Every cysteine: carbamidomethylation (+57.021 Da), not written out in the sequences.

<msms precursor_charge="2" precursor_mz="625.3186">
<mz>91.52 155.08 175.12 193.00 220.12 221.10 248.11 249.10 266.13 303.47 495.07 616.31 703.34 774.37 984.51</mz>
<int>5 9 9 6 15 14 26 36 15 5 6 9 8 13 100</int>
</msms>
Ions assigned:
175.12	y1 +R
703.34	y6
774.37	y7 +A
984.51	y9 +PL
266.13	b2 +QH
248.11	b2-H2O
249.10	b2-NH3
616.31	parent-H2O^2
Best hit: QHPLAAEEQAR (high)
Cleavages seen: 4 of 10
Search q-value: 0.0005
Source protein: Glutamate--cysteine ligase (gshA, Q9HTY6)
Protein positions: 477-487
Observed mass: 1248.623 Da

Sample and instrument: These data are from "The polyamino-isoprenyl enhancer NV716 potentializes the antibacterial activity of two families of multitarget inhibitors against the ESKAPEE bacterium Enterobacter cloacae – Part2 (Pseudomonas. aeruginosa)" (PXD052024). Organism: Pseudomonas aeruginosa BWHPSA046. Sample details: strain: PAO1; material: total cell lysate; extract: streptavidin enrichment of desthiobiotin-clicked proteins. Proteins were digested with trypsin. Source instrument: Q Exactive Plus. Processing: isotope clusters collapsed and converted to charge 1; other peaks left as measured.